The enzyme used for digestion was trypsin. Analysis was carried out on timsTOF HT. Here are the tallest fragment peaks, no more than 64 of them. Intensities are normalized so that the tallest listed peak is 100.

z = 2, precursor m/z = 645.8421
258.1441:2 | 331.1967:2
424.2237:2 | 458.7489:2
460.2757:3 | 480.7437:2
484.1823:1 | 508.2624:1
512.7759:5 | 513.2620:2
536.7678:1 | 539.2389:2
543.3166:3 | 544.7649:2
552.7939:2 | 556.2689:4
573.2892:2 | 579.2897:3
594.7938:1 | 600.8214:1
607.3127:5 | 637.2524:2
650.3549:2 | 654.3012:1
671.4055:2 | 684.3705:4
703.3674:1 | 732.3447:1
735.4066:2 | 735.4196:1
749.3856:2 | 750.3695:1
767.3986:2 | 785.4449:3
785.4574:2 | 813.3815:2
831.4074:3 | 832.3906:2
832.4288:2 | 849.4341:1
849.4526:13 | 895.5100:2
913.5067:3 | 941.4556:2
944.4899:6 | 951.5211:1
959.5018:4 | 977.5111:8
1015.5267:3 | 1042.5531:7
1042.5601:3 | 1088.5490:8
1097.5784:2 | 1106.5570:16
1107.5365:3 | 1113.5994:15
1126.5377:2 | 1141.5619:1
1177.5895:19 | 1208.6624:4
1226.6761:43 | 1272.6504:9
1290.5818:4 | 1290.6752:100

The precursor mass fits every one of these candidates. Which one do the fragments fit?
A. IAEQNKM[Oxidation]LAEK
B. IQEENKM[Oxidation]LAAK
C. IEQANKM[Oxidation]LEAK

A.

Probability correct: 99%
Assignments: [(460.2757, "y4"), (607.3127, "y5"), (735.4066, "y6"), (849.4526, "y7"), (977.5111, "y8"), (1106.5570, "y9"), (1177.5895, "y10"), (556.2689, "b5"), (684.3705, "b6"), (831.4074, "b7"), (944.4899, "b8"), (1015.5267, "b9"), (508.2624, "b9++"), (258.1441, "y2-H2O"), (543.3166, "y5-CH4SO"), (671.4055, "y6-CH4SO"), (785.4574, "y7-CH4SO"), (832.4288, "y7-NH3"), (913.5067, "y8-CH4SO"), (959.5018, "y8-H2O"), (480.7437, "y8-NH3++"), (1042.5531, "y9-CH4SO"), (1088.5490, "y9-H2O"), (1113.5994, "y10-CH4SO"), (424.2237, "b4-H2O"), (1290.6752, "parent")]